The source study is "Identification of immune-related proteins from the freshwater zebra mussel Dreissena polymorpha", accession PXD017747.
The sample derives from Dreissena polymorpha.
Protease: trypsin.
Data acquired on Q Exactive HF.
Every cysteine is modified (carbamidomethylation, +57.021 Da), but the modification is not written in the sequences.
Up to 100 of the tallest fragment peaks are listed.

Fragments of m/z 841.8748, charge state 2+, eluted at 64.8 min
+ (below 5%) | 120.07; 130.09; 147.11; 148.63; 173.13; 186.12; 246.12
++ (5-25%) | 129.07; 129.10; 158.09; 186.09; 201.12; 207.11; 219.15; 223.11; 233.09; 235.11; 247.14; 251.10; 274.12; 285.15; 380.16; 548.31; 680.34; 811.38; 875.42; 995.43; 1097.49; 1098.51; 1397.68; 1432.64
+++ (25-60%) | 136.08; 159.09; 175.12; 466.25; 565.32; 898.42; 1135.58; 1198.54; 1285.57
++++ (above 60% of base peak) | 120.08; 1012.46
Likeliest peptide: YSFSWNSMDVGPHR (99%)
Calculated monoisotopic mass: 1681.7307 Da
Precursor error: +2.6 ppm
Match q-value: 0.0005
Source protein: alpha-L-fucosidase (DPMN_005268, A0A9D4MPY1)
Measured neutral mass: 1681.735 Da
Residues the ladder does not order: Y1-S2, G11-H13
Assigned peaks:
imm. F 120.08
imm. Y 136.08
y1-NH3 158.09
imm. W 159.09
y1 175.12
internal-SF-CO 207.11
a2 223.11
b2-H2O 233.09
internal-SF 235.11
internal-SW-CO 246.12
b2 251.10
internal-SW 274.12
b3-H2O 380.16
y4 466.25
y5 565.32
y6 680.34
y7 811.38
y8 898.42
y9-NH3 995.43
y9 1012.46
y10 1198.54
y11 1285.57
y12 1432.64